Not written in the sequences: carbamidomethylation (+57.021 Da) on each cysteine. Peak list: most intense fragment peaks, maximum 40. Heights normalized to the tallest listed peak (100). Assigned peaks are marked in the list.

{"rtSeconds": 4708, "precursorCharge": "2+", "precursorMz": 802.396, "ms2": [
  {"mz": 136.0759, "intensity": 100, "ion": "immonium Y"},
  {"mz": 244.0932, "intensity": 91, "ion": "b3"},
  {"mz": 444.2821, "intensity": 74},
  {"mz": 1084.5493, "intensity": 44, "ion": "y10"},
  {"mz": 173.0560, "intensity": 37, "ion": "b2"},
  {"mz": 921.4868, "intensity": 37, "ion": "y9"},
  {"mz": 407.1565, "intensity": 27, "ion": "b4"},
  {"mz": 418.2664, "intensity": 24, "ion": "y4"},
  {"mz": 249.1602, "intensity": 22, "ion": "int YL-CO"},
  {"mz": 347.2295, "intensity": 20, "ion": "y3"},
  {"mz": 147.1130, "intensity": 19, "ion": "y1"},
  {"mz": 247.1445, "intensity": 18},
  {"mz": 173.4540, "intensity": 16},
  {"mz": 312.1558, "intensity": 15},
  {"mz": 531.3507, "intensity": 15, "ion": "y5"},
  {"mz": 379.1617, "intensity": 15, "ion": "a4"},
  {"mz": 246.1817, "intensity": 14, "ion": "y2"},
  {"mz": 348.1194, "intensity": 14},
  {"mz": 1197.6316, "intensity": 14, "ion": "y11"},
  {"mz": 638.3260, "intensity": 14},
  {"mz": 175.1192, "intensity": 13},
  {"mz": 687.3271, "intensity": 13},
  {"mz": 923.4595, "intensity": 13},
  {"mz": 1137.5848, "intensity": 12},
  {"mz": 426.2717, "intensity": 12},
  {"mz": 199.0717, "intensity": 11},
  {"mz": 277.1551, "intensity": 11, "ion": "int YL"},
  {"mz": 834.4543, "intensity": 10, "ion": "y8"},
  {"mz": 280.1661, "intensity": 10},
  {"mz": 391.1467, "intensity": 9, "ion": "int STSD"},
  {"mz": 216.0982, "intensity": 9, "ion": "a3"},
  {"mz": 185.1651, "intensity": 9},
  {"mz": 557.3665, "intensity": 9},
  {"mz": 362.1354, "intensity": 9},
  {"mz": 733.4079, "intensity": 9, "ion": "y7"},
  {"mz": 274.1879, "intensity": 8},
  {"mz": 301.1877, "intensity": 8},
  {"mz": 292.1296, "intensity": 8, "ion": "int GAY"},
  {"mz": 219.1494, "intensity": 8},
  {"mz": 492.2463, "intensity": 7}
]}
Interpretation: DGAYLYSTSDIATVK (firm)
Modifications: none
Molecular formula: C71H110N16O26
Theoretical neutral mass: 1602.7777 Da
Matched intensity: 65%
Bond coverage: 12 of 14
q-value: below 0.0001
Protein's organism: Fusobacterium nucleatum
Order not fixed by the main ion series: D1-G2, S9-D10

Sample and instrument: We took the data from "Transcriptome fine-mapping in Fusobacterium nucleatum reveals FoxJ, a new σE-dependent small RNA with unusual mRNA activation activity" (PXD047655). Sample from Fusobacterium nucleatum subsp. nucleatum ATCC 23726. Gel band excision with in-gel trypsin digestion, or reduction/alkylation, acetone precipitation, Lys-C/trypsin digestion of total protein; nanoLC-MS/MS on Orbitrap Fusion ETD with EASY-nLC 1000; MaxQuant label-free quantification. Conditions of this sample: strain: ATCC 23726; material: cells; genome: NZ_CP028109.1. Digestion protease: trypsin. The instrument was Orbitrap Fusion, and the fragmentation method was HCD.